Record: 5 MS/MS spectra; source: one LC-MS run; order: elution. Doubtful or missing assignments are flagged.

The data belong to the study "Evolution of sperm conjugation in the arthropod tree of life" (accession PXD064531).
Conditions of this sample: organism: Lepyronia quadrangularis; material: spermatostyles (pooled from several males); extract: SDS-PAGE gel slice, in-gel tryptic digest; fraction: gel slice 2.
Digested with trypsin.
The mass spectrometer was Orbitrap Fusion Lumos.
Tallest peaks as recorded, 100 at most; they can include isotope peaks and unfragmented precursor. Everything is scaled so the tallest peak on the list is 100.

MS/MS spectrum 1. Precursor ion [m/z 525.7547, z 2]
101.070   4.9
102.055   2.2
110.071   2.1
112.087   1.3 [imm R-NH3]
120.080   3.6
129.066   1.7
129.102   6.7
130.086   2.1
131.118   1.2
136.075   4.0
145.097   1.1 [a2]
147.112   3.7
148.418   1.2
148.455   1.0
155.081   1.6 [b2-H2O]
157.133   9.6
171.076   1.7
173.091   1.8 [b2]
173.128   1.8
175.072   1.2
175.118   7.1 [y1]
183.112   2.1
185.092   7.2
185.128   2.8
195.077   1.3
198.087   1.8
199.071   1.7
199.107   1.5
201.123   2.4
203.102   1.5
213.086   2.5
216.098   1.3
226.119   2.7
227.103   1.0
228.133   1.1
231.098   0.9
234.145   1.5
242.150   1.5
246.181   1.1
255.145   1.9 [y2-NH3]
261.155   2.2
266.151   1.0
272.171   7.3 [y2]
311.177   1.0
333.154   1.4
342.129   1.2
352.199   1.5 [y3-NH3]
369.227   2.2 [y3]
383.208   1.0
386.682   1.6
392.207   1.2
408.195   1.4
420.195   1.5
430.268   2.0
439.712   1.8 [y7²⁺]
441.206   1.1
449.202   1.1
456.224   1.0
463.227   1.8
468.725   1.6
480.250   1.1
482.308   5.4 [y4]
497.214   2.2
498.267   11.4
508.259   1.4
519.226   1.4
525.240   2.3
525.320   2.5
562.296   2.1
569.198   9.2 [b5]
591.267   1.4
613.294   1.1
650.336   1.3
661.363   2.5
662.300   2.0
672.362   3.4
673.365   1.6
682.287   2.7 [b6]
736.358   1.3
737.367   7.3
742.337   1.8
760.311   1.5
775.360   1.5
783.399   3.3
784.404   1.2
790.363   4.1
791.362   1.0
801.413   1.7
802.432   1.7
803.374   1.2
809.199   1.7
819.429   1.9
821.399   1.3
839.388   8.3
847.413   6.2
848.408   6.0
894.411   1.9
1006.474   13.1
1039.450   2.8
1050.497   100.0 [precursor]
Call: TAVC[+57.0215]DIPPR + a sodium ion in place of a proton (+21.982 Da) (site open) - 40%

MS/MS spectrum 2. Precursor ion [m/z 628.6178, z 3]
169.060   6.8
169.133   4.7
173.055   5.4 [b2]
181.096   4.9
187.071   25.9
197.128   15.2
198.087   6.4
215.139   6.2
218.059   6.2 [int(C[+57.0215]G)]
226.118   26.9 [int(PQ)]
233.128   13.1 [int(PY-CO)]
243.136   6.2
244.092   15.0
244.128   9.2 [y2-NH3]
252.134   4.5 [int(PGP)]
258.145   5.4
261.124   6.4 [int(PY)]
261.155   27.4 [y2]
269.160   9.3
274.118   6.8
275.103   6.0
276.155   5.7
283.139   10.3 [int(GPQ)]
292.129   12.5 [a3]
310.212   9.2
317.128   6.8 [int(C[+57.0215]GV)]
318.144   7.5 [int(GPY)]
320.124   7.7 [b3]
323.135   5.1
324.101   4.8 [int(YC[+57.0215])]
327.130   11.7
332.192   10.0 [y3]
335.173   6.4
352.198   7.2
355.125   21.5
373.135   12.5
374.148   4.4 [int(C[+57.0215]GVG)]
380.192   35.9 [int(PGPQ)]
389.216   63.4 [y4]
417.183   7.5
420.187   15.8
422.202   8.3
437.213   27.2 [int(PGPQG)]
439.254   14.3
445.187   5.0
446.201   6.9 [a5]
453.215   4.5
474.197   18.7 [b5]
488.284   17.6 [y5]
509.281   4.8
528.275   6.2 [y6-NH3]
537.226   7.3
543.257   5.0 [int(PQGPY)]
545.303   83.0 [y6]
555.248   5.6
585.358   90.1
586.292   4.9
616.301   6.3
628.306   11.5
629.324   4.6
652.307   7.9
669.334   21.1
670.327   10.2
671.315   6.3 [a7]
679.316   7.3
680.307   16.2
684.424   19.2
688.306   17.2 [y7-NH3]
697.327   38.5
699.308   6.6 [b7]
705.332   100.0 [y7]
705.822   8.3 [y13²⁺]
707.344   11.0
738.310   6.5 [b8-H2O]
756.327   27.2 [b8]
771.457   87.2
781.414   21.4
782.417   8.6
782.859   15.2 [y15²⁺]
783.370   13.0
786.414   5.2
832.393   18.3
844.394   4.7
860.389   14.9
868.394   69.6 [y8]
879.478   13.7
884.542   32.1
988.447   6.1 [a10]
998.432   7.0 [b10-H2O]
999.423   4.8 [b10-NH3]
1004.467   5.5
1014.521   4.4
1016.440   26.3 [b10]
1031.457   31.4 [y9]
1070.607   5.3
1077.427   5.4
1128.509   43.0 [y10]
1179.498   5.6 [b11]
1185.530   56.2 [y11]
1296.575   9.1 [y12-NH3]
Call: N[+0.9840]GFPGPQGPYYC[+57.0215]GVGANK - 95%
Monoisotopic mass: 1882.8308 Da
Cleavages seen: 13 of 17

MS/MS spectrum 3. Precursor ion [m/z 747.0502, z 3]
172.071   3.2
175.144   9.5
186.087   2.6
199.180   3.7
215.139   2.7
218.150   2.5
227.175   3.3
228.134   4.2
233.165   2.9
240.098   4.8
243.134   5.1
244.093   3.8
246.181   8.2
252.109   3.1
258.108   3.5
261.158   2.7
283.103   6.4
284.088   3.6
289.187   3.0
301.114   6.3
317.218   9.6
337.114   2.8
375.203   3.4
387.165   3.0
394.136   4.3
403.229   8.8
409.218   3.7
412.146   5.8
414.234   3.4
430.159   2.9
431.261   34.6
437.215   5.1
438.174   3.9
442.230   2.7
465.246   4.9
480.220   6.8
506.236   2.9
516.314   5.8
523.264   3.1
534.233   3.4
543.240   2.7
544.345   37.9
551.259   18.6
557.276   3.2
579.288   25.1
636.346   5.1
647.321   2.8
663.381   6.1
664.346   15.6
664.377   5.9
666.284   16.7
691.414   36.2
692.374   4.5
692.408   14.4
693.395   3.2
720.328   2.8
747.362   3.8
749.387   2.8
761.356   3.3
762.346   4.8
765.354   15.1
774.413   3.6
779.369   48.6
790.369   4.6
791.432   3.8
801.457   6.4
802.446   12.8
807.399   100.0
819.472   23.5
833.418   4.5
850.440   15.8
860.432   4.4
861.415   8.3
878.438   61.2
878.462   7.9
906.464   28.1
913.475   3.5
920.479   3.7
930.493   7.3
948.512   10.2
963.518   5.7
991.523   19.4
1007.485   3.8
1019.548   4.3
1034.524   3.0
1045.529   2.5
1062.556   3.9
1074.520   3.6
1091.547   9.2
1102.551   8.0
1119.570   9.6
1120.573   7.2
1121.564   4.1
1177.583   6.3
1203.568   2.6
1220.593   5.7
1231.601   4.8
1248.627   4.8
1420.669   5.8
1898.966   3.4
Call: unassigned

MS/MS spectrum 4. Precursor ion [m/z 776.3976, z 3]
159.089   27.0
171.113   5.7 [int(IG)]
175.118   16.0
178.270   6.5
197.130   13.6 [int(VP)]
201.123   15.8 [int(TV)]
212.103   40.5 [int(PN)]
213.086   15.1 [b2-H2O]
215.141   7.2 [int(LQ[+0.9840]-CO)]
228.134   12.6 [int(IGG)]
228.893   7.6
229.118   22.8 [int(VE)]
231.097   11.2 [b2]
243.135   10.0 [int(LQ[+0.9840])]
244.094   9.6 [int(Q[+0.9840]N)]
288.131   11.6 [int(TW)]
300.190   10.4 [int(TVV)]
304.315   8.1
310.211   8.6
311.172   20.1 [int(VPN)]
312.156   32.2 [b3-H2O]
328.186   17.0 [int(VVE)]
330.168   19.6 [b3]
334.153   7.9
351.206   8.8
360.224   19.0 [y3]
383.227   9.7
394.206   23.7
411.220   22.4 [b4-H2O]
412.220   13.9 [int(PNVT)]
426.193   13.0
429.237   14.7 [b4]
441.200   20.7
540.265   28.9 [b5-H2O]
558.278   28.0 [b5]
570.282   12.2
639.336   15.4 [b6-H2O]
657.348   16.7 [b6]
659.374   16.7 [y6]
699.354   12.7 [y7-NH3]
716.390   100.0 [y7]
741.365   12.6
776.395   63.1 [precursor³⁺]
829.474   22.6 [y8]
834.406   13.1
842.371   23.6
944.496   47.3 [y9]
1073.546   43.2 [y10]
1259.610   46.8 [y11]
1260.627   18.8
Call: ETVVEVPNVTWEDIGGLQ[+0.9840]NVK - 90% / ETVVEVPNVTWEDIGGLQN[+0.9840]VK - 5%
The fragments leave the site open.
Monoisotopic mass: 2326.1693 Da
Cleavages seen: 12 of 20

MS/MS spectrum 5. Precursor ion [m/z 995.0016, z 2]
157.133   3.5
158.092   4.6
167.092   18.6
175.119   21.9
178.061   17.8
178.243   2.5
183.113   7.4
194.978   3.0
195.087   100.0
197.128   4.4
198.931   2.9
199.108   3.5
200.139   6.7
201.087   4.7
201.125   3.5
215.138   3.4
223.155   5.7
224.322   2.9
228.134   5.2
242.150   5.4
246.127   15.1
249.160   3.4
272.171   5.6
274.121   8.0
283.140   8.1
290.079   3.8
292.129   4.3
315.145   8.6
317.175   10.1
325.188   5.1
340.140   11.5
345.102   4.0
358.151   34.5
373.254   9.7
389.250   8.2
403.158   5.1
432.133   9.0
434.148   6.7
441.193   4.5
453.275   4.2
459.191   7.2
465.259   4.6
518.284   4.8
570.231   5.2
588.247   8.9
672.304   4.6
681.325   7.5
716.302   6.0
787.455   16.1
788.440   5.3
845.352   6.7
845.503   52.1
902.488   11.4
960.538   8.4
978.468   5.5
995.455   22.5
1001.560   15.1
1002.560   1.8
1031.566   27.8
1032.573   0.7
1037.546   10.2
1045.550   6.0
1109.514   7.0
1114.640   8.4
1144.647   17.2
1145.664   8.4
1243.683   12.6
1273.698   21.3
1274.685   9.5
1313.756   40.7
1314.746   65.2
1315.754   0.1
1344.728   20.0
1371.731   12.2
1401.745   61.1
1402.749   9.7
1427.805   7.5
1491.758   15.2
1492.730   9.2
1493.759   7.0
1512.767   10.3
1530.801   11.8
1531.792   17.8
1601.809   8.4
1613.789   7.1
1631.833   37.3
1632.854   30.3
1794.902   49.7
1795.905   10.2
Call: none found